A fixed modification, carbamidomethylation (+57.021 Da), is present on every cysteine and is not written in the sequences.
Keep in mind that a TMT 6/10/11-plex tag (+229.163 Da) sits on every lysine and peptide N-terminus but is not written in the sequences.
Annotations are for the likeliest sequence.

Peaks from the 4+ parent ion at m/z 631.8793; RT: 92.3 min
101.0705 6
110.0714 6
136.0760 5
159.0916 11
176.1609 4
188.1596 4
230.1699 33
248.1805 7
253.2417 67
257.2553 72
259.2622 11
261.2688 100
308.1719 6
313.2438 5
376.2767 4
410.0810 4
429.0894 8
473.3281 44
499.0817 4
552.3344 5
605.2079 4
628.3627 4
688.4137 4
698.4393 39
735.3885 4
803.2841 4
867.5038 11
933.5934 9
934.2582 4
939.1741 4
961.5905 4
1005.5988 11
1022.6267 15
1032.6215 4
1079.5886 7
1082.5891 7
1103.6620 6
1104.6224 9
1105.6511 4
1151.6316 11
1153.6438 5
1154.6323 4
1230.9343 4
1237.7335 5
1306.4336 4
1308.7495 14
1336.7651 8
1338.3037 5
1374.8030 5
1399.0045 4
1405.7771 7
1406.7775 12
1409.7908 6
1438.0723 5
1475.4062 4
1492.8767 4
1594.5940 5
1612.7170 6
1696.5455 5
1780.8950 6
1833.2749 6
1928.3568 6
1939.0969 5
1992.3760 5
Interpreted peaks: 376.2767 y1, 473.3281 y2, 698.4393 y4, 1022.6267 y7, 1237.7335 y9, 1308.7495 y10, 1492.8767 y12, 961.5905 b4, 1032.6215 b5, 1103.6620 b6, 552.3344 b6 2+, 1374.8030 b9, 1005.5988 y7-NH3, 933.5934 a4, 101.0705 Q immonium, 159.0916 W immonium, 230.1699 whole tag
First choice: KTSWAAIASQPARPQPK
Certainty: 0.99
Mods: only the fixed ones
Precursor error: -0.5 ppm
Intensity explained: 31%
Bonds covered: 10 of 16
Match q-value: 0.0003
Taxon: Mytilus galloprovincialis
Observed mass: 2523.488 Da
Stretches of unproven order: K1-W4, P11-R13, P14-Q15

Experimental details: The biological source of the sample is Mytilus galloprovincialis. Peptides were produced with trypsin as the protease. Spectra were acquired on LTQ Orbitrap Elite.